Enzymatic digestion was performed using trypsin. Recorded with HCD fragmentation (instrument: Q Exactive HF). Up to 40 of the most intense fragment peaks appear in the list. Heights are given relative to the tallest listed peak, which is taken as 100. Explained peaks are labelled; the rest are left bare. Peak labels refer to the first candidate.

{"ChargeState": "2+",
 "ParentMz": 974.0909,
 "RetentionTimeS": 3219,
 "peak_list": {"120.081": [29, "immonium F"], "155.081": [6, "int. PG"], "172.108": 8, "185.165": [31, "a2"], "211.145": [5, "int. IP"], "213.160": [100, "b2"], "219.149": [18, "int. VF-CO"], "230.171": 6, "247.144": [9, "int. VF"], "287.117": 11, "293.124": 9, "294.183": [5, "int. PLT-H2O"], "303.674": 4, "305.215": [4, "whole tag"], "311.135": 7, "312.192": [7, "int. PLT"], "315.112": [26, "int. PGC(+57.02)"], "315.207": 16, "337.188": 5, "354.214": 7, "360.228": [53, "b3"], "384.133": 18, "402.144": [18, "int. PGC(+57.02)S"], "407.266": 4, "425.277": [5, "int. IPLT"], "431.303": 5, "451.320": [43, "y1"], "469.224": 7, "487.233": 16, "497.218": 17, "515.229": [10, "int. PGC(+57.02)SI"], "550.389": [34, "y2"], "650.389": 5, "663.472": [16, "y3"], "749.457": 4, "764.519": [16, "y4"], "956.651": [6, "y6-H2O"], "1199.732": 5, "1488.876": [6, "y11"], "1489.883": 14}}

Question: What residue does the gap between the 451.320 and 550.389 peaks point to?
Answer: The match is valine (V): gap 99.069, residue mass 99.068.

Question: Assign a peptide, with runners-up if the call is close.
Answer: IVFVPGC(+57.02)SIPLTIVK(+304.21) - confident, 99%

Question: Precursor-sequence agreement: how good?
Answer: Taking 974.0872 as the calculated m/z, the error equals +3.8 ppm.

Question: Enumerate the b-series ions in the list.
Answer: b2 and b3.

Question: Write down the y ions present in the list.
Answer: y1, y2, y3, y4 and y11.